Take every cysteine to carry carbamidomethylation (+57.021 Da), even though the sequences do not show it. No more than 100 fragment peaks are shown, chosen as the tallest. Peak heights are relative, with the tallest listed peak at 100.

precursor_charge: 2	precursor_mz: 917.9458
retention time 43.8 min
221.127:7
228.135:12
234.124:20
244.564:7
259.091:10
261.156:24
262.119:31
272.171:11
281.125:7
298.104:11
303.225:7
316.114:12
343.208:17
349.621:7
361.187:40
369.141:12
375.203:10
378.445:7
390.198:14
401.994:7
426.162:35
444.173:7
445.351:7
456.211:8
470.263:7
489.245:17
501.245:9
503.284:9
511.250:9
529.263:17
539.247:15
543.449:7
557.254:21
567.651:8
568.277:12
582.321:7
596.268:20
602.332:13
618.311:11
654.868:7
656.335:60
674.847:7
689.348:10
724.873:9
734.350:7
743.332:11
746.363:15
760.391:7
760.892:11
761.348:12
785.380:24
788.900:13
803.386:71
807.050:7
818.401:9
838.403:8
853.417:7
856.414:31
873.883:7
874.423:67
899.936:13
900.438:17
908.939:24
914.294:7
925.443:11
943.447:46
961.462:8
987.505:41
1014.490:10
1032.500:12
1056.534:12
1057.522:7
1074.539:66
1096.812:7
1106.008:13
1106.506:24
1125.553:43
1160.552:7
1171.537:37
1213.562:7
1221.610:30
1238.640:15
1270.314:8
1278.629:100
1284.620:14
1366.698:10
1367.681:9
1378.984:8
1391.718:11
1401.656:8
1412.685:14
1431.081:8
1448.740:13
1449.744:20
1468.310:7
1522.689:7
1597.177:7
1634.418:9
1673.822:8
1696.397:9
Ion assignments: y2 at 261.156, y3 at 390.198, y4 at 503.284, y5 at 618.311, y6 at 689.348, y7 at 746.363, y8 at 803.386, y9 at 874.423, y10 at 987.505, y11 at 1074.539, y12 at 1221.610, y13 at 1278.629, y14 at 1391.718, y15 at 1448.740, y15²⁺ at 724.873, y16²⁺ at 760.391, y17²⁺ at 788.900, y18²⁺ at 853.417, b2 at 259.091, b3 at 316.114, b5 at 444.173, b6 at 557.254, b8 at 761.348, b10 at 961.462, b11 at 1032.500, y8-H2O at 785.380, y9-H2O at 856.414, y11-H2O at 1056.534, y11-NH3 at 1057.522, y11-NH3²⁺ at 529.263, b3-H2O at 298.104, b4-H2O at 369.141, b5-H2O at 426.162, b6-H2O at 539.247, b7-H2O at 596.268, b8-H2O at 743.332, b10-H2O at 943.447, b11-H2O at 1014.490, p-H2O²⁺ at 908.939, int. GLG at 228.135, int. GLGF at 375.203, y16²⁺ isotope at 760.892, y15 isotope at 1449.744
Peptide: EEGAGLGFSLAGGADLENK, probability 99%
PTMs: none | Error: +1.4 ppm | Share of listed intensity explained: 57% | Bonds covered: 17 of 18 | Neutral mass: 1833.877 Da | Stretches of unproven order: N18-K19

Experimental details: Recorded for this sample: run type: standard. Fragmentation method: HCD. Sample: chemically synthesised peptides.